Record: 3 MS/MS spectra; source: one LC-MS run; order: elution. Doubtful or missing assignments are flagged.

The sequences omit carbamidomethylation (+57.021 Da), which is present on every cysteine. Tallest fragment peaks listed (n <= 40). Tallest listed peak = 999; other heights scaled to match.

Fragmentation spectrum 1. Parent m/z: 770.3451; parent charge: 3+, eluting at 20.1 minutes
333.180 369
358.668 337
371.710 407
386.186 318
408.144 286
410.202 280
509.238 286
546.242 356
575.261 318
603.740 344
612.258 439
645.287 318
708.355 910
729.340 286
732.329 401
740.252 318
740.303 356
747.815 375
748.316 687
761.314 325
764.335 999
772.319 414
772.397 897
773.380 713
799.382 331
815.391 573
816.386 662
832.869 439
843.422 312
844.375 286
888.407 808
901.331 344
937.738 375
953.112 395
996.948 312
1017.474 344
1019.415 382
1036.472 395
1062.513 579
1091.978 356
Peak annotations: y6 773.380, y7 888.407, y12++ 747.815, y14++ 832.869, b6 645.287, b7++ 358.668, b8 815.391, parent-H2O+++ 764.335
Best match: N[+0.9840]GKEQSAVYEDAQDGYDYKK
Confidence in the match: 70%
Competing matches: something unlisted (confidence 30%)

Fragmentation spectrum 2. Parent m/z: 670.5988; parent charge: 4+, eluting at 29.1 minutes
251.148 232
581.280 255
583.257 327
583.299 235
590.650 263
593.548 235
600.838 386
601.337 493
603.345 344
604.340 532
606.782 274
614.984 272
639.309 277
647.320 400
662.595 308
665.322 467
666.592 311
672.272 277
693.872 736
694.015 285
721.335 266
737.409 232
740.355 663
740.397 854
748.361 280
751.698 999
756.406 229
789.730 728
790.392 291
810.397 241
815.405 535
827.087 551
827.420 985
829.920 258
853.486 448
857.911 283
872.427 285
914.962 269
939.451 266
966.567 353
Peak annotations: y5 603.345, y6 740.397, y7 853.486, y8 966.567, y10++ 600.838, y12++ 693.872, y14++ 815.405, y15++ 872.427, y19+++ 751.698, y21+++ 827.087, b10++ 583.299, b11++ 647.320, b13++ 740.355, internal LH 251.148, y10++ isotope 601.337, y21+++ isotope 827.420
Best match: SILLHKEDNN[+0.9840]QADYAIIHNTLQK
Confidence in the match: 65%
Competing matches: SILLHKEDN[+0.9840]NQADYAIIHNTLQK (confidence 25%); SILLHKEDNNQ[+0.9840]ADYAIIHNTLQK (confidence 5%)
The site of the modification is ambiguous.

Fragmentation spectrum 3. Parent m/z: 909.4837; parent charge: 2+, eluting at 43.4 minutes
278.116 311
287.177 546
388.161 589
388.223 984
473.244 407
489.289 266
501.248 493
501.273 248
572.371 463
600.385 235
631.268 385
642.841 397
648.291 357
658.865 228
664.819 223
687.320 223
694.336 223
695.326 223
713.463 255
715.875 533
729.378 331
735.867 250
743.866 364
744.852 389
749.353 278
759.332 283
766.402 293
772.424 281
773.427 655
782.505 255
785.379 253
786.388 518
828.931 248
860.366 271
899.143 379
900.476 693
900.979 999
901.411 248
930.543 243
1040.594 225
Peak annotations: y5 572.371, y7 782.505, y9 1040.594, y12++ 715.875, y13++ 766.402, b2 287.177, b3 388.223, b12-NH3++ 735.867, parent-H2O++ 900.476, parent-NH3++ 900.979
Best match: [+26.0157]-FLTFQDEEPIKLSPK
Confidence in the match: 40%
Competing matches: something unlisted (confidence 60%)

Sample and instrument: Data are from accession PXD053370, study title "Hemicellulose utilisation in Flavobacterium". organism=Flavobacterium sp. F52. Whole-cell proteomics of Flavobacterium strains grown on xyloglucan versus glucose as sole carbon source to identify the machinery for xyloglucan utilisation. Triplicate cultures were compared by label-free quantification, revealing an induced polysaccharide utilisation locus (XyGUL). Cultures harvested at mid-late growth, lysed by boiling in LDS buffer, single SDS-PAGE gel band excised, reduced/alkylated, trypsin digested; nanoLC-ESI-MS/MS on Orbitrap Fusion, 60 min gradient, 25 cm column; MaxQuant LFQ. Proteins were digested with trypsin. Acquired on Orbitrap Fusion.